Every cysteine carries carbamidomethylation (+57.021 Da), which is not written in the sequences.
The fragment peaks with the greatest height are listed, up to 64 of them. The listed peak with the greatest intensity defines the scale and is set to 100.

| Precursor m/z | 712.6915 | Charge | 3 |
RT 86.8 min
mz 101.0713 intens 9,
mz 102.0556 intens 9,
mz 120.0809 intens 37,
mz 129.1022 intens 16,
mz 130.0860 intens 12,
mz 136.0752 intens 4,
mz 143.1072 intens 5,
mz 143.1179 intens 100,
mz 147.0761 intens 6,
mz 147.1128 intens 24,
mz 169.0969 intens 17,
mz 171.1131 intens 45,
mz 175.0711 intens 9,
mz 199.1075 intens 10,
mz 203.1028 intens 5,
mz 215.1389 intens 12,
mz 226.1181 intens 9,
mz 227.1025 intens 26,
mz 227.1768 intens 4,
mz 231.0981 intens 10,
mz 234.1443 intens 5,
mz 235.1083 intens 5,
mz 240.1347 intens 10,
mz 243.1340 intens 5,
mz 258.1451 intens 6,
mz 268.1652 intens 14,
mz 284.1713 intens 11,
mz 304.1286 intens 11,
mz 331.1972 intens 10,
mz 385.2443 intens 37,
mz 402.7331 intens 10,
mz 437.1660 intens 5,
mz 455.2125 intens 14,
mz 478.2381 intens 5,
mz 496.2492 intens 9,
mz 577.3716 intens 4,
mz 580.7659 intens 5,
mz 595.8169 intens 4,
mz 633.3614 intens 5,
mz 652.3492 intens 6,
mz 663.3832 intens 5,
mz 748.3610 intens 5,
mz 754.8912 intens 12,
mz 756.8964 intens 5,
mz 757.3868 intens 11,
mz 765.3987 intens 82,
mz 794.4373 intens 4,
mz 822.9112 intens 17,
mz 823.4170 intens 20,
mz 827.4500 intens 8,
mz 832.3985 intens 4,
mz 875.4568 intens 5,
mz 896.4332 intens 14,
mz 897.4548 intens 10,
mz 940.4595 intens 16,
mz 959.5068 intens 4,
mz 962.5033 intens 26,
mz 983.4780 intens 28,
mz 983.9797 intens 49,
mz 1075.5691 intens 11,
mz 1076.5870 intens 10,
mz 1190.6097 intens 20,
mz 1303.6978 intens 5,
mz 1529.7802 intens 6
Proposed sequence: AVSSFDPEIDLSNQSGRVSK, 99%
PTMs: none
Formula: C90H146N26O34
Theoretical neutral mass: 2135.0495 Da
Mass error: +1.5 ppm
Explained intensity: 72%
Peak labels:
Q immonium: 101.0713
E immonium: 102.0556
F immonium: 120.0809
y1-H2O: 129.1022
y1-NH3: 130.0860
a2: 143.1179
int. SS-CO: 147.0761
y1: 147.1128
b2: 171.1131
int. SS: 175.0711
int. PE-CO: 199.1075
int. EI-CO: 215.1389
int. PE: 227.1025
y2: 234.1443
int. SF: 235.1083
b3-H2O: 240.1347
int. EI: 243.1340
b3: 258.1451
int. SSFD: 437.1660
int. DPEI: 455.2125
y11^2+: 595.8169
y6: 633.3614
y12^2+: 652.3492
y14-NH3^2+: 756.8964
y14^2+: 765.3987
y15^2+: 822.9112
y15^2+ M+1: 823.4170
y8: 875.4568
y16^2+: 896.4332
y9: 962.5033
y18^2+: 983.4780
y18^2+ M+1: 983.9797
y10: 1075.5691
y11: 1190.6097
y12: 1303.6978
y14: 1529.7802

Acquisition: Sample species: Homo sapiens. The sample: method: Q Exactive, LC-MS/MS. Protein cleavage by trypsin. Precursors were fragmented using HCD.